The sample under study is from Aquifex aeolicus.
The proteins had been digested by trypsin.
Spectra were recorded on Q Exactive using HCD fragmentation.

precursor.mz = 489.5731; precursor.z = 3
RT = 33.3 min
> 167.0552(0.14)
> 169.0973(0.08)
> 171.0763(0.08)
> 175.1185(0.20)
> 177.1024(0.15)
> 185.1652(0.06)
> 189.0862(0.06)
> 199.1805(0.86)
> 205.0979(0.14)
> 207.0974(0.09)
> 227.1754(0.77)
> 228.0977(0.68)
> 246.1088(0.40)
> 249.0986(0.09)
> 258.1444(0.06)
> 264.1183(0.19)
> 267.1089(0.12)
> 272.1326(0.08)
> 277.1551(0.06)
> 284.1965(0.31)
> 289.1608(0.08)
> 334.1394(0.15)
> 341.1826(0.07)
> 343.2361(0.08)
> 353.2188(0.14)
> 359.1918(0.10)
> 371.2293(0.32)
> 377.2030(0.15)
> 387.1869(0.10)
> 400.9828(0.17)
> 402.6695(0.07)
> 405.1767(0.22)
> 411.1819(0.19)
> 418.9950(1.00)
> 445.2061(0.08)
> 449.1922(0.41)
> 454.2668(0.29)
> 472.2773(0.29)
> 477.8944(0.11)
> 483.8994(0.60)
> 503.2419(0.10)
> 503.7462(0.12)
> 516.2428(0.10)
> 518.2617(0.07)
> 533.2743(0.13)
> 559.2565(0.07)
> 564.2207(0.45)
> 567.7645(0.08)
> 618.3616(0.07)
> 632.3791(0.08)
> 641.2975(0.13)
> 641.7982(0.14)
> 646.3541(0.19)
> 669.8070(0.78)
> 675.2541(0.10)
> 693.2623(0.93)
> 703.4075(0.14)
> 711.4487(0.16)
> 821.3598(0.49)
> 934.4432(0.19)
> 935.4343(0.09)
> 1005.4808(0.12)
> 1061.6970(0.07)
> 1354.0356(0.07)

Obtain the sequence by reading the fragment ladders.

From precursor m/z 489.5731 and charge 3+, the neutral mass comes to 1465.697 Da.

y series | from C-terminus | start H2O + H+ (19.018):
y1 175.1185: +156.1007 = R
y2 289.1608: +114.0423 = N
y3 449.1922: +160.0314 = C(+57.02)
y4 564.2207: +115.0285 = D
y5 693.2623: +129.0416 = E
y6 821.3598: +128.0975 = K
y7 934.4432: +113.0834 = L/I
y8 1005.4808: +71.0376 = A
Subtract the last y ion from the whole peptide (MH+): 461.22 = a gap, not read here

The b series is read from the N-terminus and starts from a proton (1.007):
b? 533.2743: +532.2670 = a gap, not read here
b? 646.3541: +113.0798 = L/I

That gives [461.22 Da]ALKEDC(+57.02)NR; these steps do not settle the rest. L is written for L/I.

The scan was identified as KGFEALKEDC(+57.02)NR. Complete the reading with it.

461.22 = KGFE (calculated 461.227)
Peptide mass: 1465.698 Da (calculated).

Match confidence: confident, 99%
Ion assignments:
| m/z | ion |
|---|---|
| 169.0973 | b2-NH3 |
| 175.1185 | y1 |
| 177.1024 | int(GF-CO) |
| 205.0979 | int(GF) |
| 258.1444 | int(KE) |
| 272.1326 | y2-NH3 |
| 289.1608 | y2 |
| 334.1394 | int(GFE) |
| 353.2188 | int(LKE-H2O) |
| 371.2293 | int(LKE) |
| 402.6695 | y6-NH3^2 |
| 405.1767 | int(GFEA) |
| 411.1819 | y6^2 |
| 445.2061 | b4-NH3 |
| 449.1922 | y3 |
| 483.8994 | parent-NH3^3 |
| 503.2419 | y8^2 |
| 503.7462 | y8^2 iso1 |
| 516.2428 | b5-NH3 |
| 533.2743 | b5 |
| 559.2565 | y9-NH3^2 |
| 564.2207 | y4 |
| 567.7645 | y9^2 |
| 618.3616 | a6 |
| 641.2975 | y10^2 |
| 641.7982 | y10^2 iso1 |
| 646.3541 | b6 |
| 669.8070 | y11^2 |
| 675.2541 | y5-H2O |
| 693.2623 | y5 |
| 821.3598 | y6 |
| 934.4432 | y7 |
| 1005.4808 | y8 |